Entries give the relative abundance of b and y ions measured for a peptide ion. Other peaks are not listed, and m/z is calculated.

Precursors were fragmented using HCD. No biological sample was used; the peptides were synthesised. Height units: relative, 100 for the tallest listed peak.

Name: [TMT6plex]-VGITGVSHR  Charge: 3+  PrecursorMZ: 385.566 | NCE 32
156.593 3.0 "y2(2+)"
175.119 47.0 "y1"
200.109 5.0 "y3(2+)"
249.643 2.0 "y4(2+)"
278.154 4.0 "y5(2+)"
312.178 8.0 "y2"
329.239 13.0 "b1"
386.260 100.0 "b2"
399.210 58.0 "y3"
490.790 2.0 "b8(2+)"
498.278 15.0 "y4"
499.344 45.0 "b3"
555.300 53.0 "y5"
600.392 9.0 "b4"
656.347 16.0 "y6"
657.413 28.0 "b5"
756.482 2.0 "b6"

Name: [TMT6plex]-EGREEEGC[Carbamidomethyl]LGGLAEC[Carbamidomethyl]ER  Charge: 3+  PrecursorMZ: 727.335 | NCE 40
175.119 100.0 "y1"
286.671 12.0 "b3(2+)"
304.162 10.0 "y2"
351.193 8.0 "b4(2+)"
359.213 15.0 "b1"
415.714 12.0 "b5(2+)"
416.234 8.0 "b2"
464.192 29.0 "y3"
480.235 13.0 "b6(2+)"
508.746 10.0 "b7(2+)"
588.761 33.0 "b8(2+)"
593.235 16.0 "y4"
645.303 7.0 "b9(2+)"
664.272 33.0 "y5"
673.814 20.0 "b10(2+)"
702.325 83.0 "b11(2+)"
758.867 29.0 "b12(2+)"
777.356 13.0 "y6"
794.385 28.0 "b13(2+)"
834.377 26.0 "y7"
858.907 14.0 "b14(2+)"
891.399 90.0 "y8"
911.396 26.0 "y16(2+)"
959.463 6.0 "b6"
1004.483 33.0 "y9"
1016.485 6.0 "b7"
1176.515 7.0 "b8"
1221.535 25.0 "y11"
1350.578 10.0 "y12"
1403.642 10.0 "b11"
1608.663 5.0 "y14"

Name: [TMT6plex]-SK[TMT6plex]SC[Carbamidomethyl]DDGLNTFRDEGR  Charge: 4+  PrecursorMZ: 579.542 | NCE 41
175.119 67.8 "y1"
232.140 93.1 "y2"
317.202 12.6 "b1"
337.734 11.5 "b2(2+)"
361.183 100.0 "y3"
381.250 14.9 "b3(2+)"
440.717 10.3 "y7(2+)"
461.265 5.7 "b4(2+)"
476.210 33.3 "y4"
518.779 42.5 "b5(2+)"
576.292 83.9 "b6(2+)"
582.791 75.9 "y10(2+)"
604.803 86.2 "b7(2+)"
640.305 23.0 "y11(2+)"
652.328 11.5 "b13(3+)"
661.345 20.7 "b8(2+)"
714.349 6.9 "b15(3+)"
718.366 21.8 "b9(2+)"
880.427 8.0 "y7"
994.470 18.4 "y8"
1164.576 6.9 "y10"

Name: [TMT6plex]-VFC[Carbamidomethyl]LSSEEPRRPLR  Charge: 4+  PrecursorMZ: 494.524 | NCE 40
175.119 29.0 "y1"
265.508 22.0 "y6(3+)"
271.182 2.0 "y4(2+)"
288.203 2.0 "y2"
308.523 3.0 "y7(3+)"
329.239 87.0 "b1"
380.548 3.0 "y9(3+)"
385.256 20.0 "y3"
397.759 25.0 "y6(2+)"
409.558 6.0 "y10(3+)"
462.280 5.0 "y7(2+)"
476.307 100.0 "b2"
500.596 2.0 "y12(3+)"
526.802 5.0 "y8(2+)"
541.357 2.0 "y4"
570.318 15.0 "y9(2+)"
613.834 34.0 "y10(2+)"
636.338 56.0 "b3"
670.376 9.0 "y11(2+)"
749.422 6.0 "b4"
823.925 2.0 "y13(2+)"
836.454 2.0 "b5"
1052.528 3.0 "b7"
1181.571 1.0 "b8"